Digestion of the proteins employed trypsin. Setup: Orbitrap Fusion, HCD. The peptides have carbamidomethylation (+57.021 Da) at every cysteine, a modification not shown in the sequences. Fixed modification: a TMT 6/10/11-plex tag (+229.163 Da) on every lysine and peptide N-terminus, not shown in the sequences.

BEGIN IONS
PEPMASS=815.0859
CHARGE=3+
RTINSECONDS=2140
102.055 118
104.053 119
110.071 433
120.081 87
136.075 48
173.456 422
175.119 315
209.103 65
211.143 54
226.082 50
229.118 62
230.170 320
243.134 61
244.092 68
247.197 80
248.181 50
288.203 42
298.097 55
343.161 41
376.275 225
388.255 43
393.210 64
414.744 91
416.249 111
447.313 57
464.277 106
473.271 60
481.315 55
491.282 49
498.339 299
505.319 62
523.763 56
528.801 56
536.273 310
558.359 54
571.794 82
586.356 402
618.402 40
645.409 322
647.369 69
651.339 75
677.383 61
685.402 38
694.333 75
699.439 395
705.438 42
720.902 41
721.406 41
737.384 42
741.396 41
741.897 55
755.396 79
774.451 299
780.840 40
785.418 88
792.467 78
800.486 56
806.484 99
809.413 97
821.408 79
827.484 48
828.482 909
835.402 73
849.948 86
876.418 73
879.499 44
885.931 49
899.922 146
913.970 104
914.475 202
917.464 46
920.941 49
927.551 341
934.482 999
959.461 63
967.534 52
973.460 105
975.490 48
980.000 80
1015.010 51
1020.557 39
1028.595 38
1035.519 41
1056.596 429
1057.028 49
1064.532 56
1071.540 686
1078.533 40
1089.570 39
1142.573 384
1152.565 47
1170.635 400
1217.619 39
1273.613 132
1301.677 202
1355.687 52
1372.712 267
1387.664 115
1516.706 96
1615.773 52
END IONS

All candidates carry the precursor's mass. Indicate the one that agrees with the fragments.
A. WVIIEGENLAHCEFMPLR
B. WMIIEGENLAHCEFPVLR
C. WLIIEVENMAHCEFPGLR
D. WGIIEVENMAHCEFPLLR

D fits best. Matching b and y ions: 11 for A, 5 for B, 4 for C and 30 for D.

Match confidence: very high, 99%
Fragment ions:
immonium E: 102.055
immonium M: 104.053
immonium H: 110.071
immonium F: 120.081
y1: 175.119
int. AH: 209.103
int. PL: 211.143
int. EN-H2O: 226.082
int. EV: 229.118
whole tag: 230.170
int. IE: 243.134
int. EN: 244.092
y2: 288.203
int. HC: 298.097
int. VEN: 343.161
a1: 388.255
b1: 416.249
b2: 473.271
y4-NH3: 481.315
y4: 498.339
y8²⁺: 536.273
a3: 558.359
y9²⁺: 571.794
b3: 586.356
y5: 645.409
y11²⁺: 694.333
b4: 699.439
b11²⁺: 755.396
y6: 774.451
a5: 800.486
p-NH3³⁺: 809.413
b5: 828.482
b12²⁺: 835.402
b13²⁺: 899.922
y15-NH3²⁺: 920.941
b6: 927.551
y7: 934.482
b14²⁺: 973.460
a7: 1028.595
b7: 1056.596
y8: 1071.540
b16²⁺: 1078.533
y9: 1142.573
b8: 1170.635
y10: 1273.613
b9: 1301.677
b10-NH3: 1355.687
b10: 1372.712
y11: 1387.664
y12: 1516.706
y13: 1615.773